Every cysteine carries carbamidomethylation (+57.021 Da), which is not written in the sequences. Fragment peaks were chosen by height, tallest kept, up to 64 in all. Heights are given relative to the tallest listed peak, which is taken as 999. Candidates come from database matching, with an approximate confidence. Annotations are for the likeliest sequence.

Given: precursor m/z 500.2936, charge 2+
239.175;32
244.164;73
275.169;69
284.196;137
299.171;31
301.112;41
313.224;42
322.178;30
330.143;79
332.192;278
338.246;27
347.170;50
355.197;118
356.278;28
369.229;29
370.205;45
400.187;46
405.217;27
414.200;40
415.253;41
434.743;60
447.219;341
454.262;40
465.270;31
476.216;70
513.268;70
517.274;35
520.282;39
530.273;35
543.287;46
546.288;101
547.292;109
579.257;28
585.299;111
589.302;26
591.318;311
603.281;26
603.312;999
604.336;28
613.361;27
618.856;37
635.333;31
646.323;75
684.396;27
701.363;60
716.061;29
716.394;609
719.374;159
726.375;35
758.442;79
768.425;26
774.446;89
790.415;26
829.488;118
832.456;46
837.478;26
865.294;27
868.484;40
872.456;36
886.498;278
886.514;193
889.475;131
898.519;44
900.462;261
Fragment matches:
603.312	y7+
716.394	y8+
447.219	y5+
886.498	y10+
332.192	y4+
284.196	b3+
546.288	y6+
275.169	y3+
301.112	internal N(deam)GAG
Leading candidate: IGLLGVN(deam)GAGK, probability 0.99
Modifications: deamidation on N7 | Chemical formula: C44H78N12O14 | Calculated monoisotopic mass: 998.5760 Da | Mass error: -3.4 ppm | Matched intensity: 45% | Bonds covered: 7 of 10 | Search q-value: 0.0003 | Protein: ABC transporter ATP-binding protein (CCNA_01769, A0A0H3C913) | Neutral mass: 998.573 Da | Order not shown by the fragments: G2-L3, A9-K11

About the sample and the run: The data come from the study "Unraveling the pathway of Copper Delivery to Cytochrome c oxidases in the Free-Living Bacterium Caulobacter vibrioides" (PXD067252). The specimen is from Caulobacter vibrioides NA1000. Recorded for this sample: strain: NA1000; material: whole cells. Proteolysis was carried out with trypsin. The mass spectrometer was timsTOF Pro.